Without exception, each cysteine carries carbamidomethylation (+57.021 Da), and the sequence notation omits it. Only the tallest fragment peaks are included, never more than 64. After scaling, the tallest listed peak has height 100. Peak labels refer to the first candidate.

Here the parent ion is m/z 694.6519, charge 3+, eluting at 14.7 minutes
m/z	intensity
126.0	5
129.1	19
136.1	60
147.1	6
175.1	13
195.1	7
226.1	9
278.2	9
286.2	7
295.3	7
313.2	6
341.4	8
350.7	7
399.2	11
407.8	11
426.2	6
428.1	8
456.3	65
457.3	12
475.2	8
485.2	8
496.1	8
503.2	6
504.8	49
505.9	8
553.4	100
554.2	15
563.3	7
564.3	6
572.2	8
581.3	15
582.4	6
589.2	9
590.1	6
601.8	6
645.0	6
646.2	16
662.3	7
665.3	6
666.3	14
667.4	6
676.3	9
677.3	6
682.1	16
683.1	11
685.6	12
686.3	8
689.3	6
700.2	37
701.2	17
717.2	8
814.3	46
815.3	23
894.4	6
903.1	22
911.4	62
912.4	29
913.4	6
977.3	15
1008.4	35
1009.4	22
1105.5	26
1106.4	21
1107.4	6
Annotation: 553.4: y11 2+ | 456.3: y9 2+ | 911.4: y9 | 136.1: immonium Y | 504.8: y10 2+ | 814.3: y8 | 700.2: y7-NH3 | 1008.4: y10 | 912.4: y9 iso1 | 1105.5: y11 | 815.3: y8 iso1 | 903.1: y19 2+ | 1009.4: y10 iso1 | 1106.4: y11 iso1 | 701.2: y7-NH3 iso1 | 646.2: y6 | 977.3: b11 | 175.1: y1 | 407.8: y8 2+ | 589.2: y5 | 278.2: b3 | 572.2: b7-H2O or y5-NH3 | 485.2: b6-H2O | 475.2: a6 | 717.2: y7 | 503.2: b6 | 689.3: y14 2+ | 426.2: y4
Peptide: GGYPGASN[+0.9840]GSQPPPPAGYGGHR
Probability correct: 40%
Competing matches: none found
Precursor neutral mass: 2080.934 Da

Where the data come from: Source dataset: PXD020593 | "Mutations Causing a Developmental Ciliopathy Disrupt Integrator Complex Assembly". Organisms in this study: Drosophila melanogaster and Homo sapiens. The enzyme used for digestion was trypsin. Instrument = Orbitrap Fusion. Fragment tolerance: 0.5 m/z.